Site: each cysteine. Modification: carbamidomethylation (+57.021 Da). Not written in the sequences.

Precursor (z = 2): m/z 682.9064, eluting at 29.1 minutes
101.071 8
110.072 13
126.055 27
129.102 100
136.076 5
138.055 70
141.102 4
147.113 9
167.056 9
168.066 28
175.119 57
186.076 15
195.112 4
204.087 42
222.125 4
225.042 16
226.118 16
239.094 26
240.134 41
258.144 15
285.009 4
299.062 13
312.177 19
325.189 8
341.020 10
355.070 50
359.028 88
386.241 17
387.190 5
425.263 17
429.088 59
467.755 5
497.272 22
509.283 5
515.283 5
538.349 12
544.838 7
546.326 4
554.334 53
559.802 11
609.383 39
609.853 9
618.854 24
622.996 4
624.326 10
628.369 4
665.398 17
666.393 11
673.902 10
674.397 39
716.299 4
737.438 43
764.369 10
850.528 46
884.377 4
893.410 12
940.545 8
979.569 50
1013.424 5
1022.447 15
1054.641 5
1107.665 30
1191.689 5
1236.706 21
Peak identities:
* 175.119 = y1 +R
* 312.177 = y2 +H
* 425.263 = y3 +L
* 538.349 = y4 +L
* 609.383 = y5 +A
* 737.438 = y6 +Q
* 850.528 = y7 +L
* 979.569 = y8 +E
* 1107.665 = y9 +K
* 554.334 = y9²⁺
* 1236.706 = y10 +E
* 618.854 = y10²⁺
* 258.144 = b2 +KE
* 386.241 = b3 +K
* 515.283 = b4 +E
* 628.369 = b5 +L
* 940.545 = b8 +QAL
* 609.853 = y10-H2O²⁺
* 240.134 = b2-H2O
* 497.272 = b4-H2O
* 673.902 = precursor-H2O²⁺
* 674.397 = precursor-NH3²⁺
* 387.190 = int EKE
* 101.071 = Q immonium
* 110.072 = H immonium
Likeliest peptide: KEKELQALLHR
How sure: 0.99
Not ruled out: -
Calculated mass: 1363.7936 Da
Precursor mass error: +3.4 ppm
Matched intensity: 45%
Source protein: Mitogen-activated protein kinase kinase kinase 5 (MAP3K5, Q99683)
Measured neutral mass: 1363.798 Da
Residues whose order the peaks leave open: none

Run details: Biological source: Homo sapiens. Sample conditions: tag: FLAG. The digestion used trypsin. The spectra were recorded with HCD fragmentation.